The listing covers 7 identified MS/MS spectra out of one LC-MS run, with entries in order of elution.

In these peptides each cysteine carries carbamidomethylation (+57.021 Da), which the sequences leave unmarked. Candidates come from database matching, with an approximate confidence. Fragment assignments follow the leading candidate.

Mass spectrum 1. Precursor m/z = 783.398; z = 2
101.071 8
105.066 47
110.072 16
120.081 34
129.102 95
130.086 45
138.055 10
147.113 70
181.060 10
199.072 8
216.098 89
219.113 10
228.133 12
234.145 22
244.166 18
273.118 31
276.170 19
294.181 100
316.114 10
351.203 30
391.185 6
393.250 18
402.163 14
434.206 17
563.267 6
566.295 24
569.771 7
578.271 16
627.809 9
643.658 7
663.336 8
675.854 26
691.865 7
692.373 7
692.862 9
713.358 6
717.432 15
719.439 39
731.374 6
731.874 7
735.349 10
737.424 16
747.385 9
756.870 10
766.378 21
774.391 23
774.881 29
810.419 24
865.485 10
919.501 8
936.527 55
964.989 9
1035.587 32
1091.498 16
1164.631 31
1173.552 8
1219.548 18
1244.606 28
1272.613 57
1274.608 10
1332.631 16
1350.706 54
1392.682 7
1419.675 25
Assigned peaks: 294.18: y2, 129.10: y1-H2O, 216.10: b2, 147.11: y1, 1272.61: b12, 936.53: y8, 1350.71: y12, 130.09: y1-NH3, 120.08: immonium F, 1035.59: y9, 273.12: b3, 1164.63: y10, 774.88: parent-NH3++, 675.85: y12++, 1419.68: b13, 774.39: parent-H2O++, 276.17: y2-H2O, 393.25: y3, 578.27: b11-H2O++, 737.42: y6, 402.16: b4, 316.11: int(GEE), 865.49: y7, 627.81: b12-H2O++, 1173.55: b11, 919.50: y8-NH3, 199.07: b2-NH3, 101.07: immonium Q, 731.87: y13-NH3++ isotope, 731.37: y13-NH3++
Proposed peptide: SQGEEVAQRSTVFK
ID confidence: 99%
Alternatives: n/a

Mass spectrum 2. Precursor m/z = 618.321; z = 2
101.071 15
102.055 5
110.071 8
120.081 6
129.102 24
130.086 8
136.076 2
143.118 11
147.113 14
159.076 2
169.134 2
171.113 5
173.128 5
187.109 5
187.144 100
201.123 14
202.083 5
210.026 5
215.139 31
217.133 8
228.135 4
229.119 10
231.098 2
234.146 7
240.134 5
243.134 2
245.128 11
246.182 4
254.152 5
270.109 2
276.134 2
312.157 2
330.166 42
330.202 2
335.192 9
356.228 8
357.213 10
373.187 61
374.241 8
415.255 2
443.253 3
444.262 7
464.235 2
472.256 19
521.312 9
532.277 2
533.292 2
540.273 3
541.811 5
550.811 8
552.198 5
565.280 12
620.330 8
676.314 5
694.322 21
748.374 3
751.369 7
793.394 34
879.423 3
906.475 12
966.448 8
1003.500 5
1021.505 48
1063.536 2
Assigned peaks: 187.14: a2, 1021.51: y9, 330.17: b3, 793.39: y7, 215.14: b2, 129.10: y1-H2O, 694.32: y6, 201.12: int(LD-CO), 147.11: y1, 565.28: y5, 906.48: y8, 229.12: int(LD), 335.19: y3, 130.09: y1-NH3, 234.15: y2, 676.31: y6-H2O, 102.06: immonium E, 1003.50: y9-H2O, 443.25: b4, 231.10: int(ET), 415.26: a4, 464.24: y4, 312.16: b3-H2O
Proposed peptide: TLDIVETETSK
ID confidence: 99%
Alternatives: n/a

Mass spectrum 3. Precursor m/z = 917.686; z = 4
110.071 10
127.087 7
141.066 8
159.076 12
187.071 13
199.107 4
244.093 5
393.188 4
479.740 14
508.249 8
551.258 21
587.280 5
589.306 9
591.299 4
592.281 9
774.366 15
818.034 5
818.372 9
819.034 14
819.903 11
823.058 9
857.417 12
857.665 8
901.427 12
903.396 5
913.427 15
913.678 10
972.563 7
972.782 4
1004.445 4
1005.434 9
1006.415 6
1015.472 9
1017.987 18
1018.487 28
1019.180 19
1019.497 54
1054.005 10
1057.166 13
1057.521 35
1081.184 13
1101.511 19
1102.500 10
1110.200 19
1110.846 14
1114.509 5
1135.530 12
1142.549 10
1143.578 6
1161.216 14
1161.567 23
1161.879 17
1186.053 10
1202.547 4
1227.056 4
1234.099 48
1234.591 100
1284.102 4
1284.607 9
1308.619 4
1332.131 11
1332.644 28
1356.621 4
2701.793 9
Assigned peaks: 1234.59: y24++ isotope, 1234.10: y24++, 1018.49: y20++ isotope, 1332.64: b27++, 551.26: y11++, 1019.18: y30+++, 1101.51: y11, 1017.99: y20++, 774.37: y8, 913.43: parent-NH3++++, 1161.22: y35+++, 1057.17: y31+++, 187.07: b2, 159.08: a2, 901.43: b19++, 1332.13: y26++, 1102.50: b12, 110.07: immonium H, 913.68: parent-NH3++++ isotope, 592.28: b13-H2O++, 1284.61: b26++ isotope, 823.06: y24+++, 1005.43: b11, 589.31: int(PSAHPV), 244.09: b3, 903.40: y9, 1356.62: y14, 1004.45: y10, 393.19: int(PSAH), 1284.10: b26++
Proposed peptide: GEGPSANPSAHPVPTYAPARQPEPSAPTEGEEASGPK
ID confidence: 90%
Alternatives: n/a

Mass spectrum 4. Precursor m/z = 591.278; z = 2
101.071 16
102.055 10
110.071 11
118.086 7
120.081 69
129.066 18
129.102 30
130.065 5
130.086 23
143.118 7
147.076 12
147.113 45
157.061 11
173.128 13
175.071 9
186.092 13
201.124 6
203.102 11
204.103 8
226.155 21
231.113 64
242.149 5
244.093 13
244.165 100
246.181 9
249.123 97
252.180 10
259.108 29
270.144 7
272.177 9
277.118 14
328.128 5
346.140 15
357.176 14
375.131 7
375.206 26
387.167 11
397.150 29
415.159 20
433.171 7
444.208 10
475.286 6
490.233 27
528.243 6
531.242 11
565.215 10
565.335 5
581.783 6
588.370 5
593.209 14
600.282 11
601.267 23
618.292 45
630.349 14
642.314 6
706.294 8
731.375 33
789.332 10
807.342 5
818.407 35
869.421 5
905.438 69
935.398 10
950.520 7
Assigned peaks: 244.17: y2, 249.12: a2, 905.44: y8, 120.08: immonium F, 618.29: y5, 147.11: y1, 818.41: y7, 731.38: y6, 129.10: y1-H2O, 259.11: b2-H2O, 490.23: y4, 375.21: y3, 130.09: y1-NH3, 601.27: y5-NH3, 226.16: y2-H2O, 101.07: immonium Q, 346.14: b3-H2O, 277.12: b2, 357.18: int(LQD), 173.13: int(SL-CO), 244.09: int(QD), 147.08: int(SS-CO), 157.06: int(SS-H2O), 600.28: y5-H2O, 102.06: a1, 444.21: int(SLQD), 175.07: int(SS), 375.13: int(QDM), 433.17: b4-H2O, 201.12: int(SL), 242.15: int(LQ)
Proposed peptide: EFSSLQDMPK
ID confidence: 99%
Alternatives: n/a

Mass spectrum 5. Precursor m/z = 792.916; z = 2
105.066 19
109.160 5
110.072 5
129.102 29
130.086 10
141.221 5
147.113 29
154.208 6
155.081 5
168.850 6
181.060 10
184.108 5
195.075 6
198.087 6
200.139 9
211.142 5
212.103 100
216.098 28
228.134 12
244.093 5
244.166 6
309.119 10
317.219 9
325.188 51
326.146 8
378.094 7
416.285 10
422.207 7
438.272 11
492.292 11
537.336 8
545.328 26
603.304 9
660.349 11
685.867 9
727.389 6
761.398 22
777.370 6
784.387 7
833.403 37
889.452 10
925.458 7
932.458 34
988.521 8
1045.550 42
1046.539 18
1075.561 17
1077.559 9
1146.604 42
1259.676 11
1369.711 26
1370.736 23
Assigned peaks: 212.10: b2, 325.19: int(PNI), 1146.60: y11, 129.10: y1-H2O, 147.11: y1, 545.33: y5, 761.40: y7, 1075.56: y10, 228.13: int(NI), 660.35: y6, 1259.68: y12, 889.45: y8, 309.12: b3-NH3, 416.29: y4, 130.09: y1-NH3, 200.14: int(NI-CO), 317.22: y3, 326.15: b3, 988.52: y9, 422.21: b4-NH3, 925.46: b9, 784.39: parent-NH3++, 727.39: y14-NH3++, 195.08: b2-NH3, 184.11: a2
Proposed peptide: NPNIASVQTN[Deamidated]EVGLK
ID confidence: 99%
Alternatives: n/a

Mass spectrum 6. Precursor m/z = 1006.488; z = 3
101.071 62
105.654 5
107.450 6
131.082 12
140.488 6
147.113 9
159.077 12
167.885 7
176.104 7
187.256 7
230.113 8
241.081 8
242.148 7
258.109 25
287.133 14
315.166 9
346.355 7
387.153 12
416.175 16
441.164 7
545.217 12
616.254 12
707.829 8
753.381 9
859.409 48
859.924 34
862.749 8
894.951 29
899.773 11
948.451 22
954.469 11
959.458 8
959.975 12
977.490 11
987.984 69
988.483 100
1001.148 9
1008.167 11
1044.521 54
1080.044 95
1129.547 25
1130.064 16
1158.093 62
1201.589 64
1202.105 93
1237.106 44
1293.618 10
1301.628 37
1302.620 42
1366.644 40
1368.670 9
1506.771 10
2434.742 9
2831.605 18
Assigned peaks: 988.48: y18++ isotope, 1080.04: y20++, 987.98: y18++, 1201.59: y23++, 101.07: immonium Q, 1158.09: y22++, 1044.52: y19++, 859.41: y15++, 1237.11: y24++, 1301.63: y25++, 894.95: y16++, 258.11: int(QE), 1129.55: y21++, 416.18: b4, 287.13: b3, 545.22: b5, 616.25: b6, 131.08: a2, 159.08: b2, 753.38: y13++, 147.11: y1, 315.17: int(ASGV), 230.11: int(QE-CO), 959.46: y17++, 242.15: int(ALG)
Proposed peptide: SAQEEASGVALGEAPDHSYESLRVTSAQK
ID confidence: 90%
Alternatives: n/a

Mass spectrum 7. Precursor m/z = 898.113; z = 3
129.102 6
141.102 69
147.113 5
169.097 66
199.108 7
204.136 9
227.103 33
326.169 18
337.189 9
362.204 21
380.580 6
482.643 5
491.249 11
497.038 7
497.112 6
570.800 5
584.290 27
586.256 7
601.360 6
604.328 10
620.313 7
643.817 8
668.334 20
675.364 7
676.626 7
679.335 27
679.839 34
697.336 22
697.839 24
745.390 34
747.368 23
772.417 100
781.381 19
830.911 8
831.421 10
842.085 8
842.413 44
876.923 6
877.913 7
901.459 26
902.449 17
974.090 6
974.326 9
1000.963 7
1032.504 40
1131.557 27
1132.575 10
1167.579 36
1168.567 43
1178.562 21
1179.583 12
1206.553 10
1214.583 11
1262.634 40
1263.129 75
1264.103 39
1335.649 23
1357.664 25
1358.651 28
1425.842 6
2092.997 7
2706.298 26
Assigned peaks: 772.42: y8, 1263.13: y25++ isotope, 141.10: a2, 169.10: b2, 1032.50: y10, 1262.63: y25++, 679.84: y13++ isotope, 227.10: int(EP), 679.34: y13++, 1131.56: y11, 901.46: y9, 1357.66: y13, 747.37: b8-NH3, 1335.65: b14, 1178.56: y23++, 362.20: y4, 668.33: b14++, 781.38: b16++, 326.17: int(PEV), 491.25: y5, 1132.58: b12-NH3, 604.33: y6, 337.19: b4, 204.14: y2, 842.09: y25+++, 830.91: b17++, 1000.96: b20-NH3++, 586.26: int(PEVME), 877.91: y18-H2O++, 199.11: int(EP-CO), 675.36: y7, 129.10: y1-H2O, 147.11: y1
Proposed peptide: PAPAGEQLRGATGEPEVMEPALEGTGK
ID confidence: 99%
Alternatives: n/a

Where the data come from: Derived from Homo sapiens. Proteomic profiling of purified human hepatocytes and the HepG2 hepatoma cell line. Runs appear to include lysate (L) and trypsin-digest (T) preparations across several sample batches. Conditions of this sample: method: Q Exactive, LC-MS/MS. Fragmentation: HCD.